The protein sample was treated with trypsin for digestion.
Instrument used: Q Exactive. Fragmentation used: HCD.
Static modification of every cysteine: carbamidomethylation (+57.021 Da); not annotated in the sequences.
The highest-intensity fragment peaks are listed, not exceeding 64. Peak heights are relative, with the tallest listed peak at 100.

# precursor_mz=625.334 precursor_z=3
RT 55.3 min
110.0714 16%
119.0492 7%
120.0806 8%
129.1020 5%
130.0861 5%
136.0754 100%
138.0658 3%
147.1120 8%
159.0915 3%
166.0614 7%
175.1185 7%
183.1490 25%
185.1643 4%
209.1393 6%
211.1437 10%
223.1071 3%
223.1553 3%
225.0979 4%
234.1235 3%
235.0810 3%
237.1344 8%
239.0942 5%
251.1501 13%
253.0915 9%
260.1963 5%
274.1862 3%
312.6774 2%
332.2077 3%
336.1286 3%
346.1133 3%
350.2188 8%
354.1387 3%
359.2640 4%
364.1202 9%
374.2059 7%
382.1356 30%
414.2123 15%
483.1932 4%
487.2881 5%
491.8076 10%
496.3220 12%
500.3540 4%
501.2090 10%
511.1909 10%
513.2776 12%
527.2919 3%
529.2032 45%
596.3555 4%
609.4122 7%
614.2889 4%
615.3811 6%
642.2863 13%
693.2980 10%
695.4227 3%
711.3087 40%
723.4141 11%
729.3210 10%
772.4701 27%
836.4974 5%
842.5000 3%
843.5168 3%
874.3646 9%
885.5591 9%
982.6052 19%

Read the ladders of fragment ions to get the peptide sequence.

From precursor m/z 625.334 and charge 3+, the neutral mass comes to 1872.980 Da.

y series (read from the C-terminus; start 19.018, water plus a proton):
y1 147.1120: +128.0942 = K
y2 260.1963: +113.0843 = L/I
y3 359.2640: +99.0677 = V
y4 496.3220: +137.0580 = H
y5 609.4122: +113.0902 = L/I
y6 772.4701: +163.0579 = Y
y7 885.5591: +113.0890 = L/I
y8 982.6052: +97.0461 = P
MH+ - last y ion: 891.38 = a gap, not read here

b ions: N-terminus first, starting mass one proton (1.007):
b1 166.0614: +165.0541 = H with the terminal +27.99
b2 253.0915: +87.0301 = S
b3 382.1356: +129.0441 = E
b4 529.2032: +147.0676 = F
b5 642.2863: +113.0831 = L/I
b6 729.3210: +87.0347 = S

From b 729.3210, y 982.6052 and the neutral mass: 163.07 = Y

With a calculated mass of 1872.977 Da, [Formyl]-HSEFISYPIYLHVLK is the matched peptide. Telling L from I takes more than these masses.

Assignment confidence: 85%
Peak annotations: 136.08 immonium Y | 529.20 b4 | 711.31 b6-H2O | 382.14 b3 | 772.47 y6 | 183.15 internal PI-CO | 982.61 y8 | 110.07 immonium H | 414.21 internal YLH | 642.29 b5 | 251.15 internal LH | 496.32 y4 | 513.28 internal YLHV | 723.41 internal PIYLHV | 501.21 a4 | 211.14 internal PI | 729.32 b6 | 511.19 b4-H2O | 491.81 y8^2+ | 885.56 y7 | 253.09 b2 | 874.36 b7-H2O | 364.12 b3-H2O | 147.11 y1 | 237.13 internal HV | 120.08 immonium F | 350.22 internal LHV | 374.21 internal YPI | 609.41 y5 | 166.06 b1 | 209.14 internal HV-CO | 487.29 internal PIYL | 129.10 y1-H2O | 130.09 y1-NH3 | 260.20 y2 | 225.10 a2 | 359.26 y3 | 614.29 a5 | 235.08 b2-H2O | 138.07 a1 | 223.16 internal LH-CO | 354.14 a3